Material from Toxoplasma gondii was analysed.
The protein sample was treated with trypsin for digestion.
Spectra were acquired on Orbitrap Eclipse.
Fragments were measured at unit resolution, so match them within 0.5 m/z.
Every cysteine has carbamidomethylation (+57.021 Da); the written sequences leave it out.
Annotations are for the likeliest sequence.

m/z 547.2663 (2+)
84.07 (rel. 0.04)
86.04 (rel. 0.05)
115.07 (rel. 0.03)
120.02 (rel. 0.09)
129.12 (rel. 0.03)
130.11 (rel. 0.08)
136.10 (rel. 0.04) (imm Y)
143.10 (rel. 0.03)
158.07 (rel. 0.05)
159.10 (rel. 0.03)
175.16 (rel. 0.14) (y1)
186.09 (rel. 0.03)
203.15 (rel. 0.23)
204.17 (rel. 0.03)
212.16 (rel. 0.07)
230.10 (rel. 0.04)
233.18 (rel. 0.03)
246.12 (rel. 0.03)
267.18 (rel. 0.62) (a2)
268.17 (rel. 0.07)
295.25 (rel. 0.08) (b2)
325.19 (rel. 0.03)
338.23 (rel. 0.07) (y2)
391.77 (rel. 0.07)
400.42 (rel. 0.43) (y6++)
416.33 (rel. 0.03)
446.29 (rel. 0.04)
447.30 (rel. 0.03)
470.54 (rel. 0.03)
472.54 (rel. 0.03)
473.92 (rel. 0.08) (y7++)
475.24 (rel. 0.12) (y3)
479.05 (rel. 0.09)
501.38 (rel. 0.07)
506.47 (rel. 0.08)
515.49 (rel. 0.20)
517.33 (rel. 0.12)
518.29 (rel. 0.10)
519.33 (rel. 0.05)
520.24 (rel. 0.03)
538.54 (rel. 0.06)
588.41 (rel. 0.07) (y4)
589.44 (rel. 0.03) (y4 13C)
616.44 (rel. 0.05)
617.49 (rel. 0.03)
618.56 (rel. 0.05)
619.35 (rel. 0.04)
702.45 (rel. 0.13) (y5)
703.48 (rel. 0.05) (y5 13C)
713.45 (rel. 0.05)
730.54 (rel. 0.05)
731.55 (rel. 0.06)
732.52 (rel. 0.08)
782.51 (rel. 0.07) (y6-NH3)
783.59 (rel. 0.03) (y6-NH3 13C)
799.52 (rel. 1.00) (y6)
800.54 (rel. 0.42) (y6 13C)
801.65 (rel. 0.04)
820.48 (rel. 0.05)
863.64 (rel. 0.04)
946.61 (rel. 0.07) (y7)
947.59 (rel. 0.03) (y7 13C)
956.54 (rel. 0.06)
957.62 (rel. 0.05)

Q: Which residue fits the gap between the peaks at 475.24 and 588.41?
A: With a residue mass of 113.08, leucine or isoleucine (L/I) matches the gap of 113.17.

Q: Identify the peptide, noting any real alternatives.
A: {"M[+15.9949]FPNLHYR": 0.99}

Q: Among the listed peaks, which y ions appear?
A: y1, y2, y3, y4, y5, y6 and y7.

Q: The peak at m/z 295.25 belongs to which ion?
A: It is b2 at m/z 295.25: the first 2 residues (MF), charge 1+.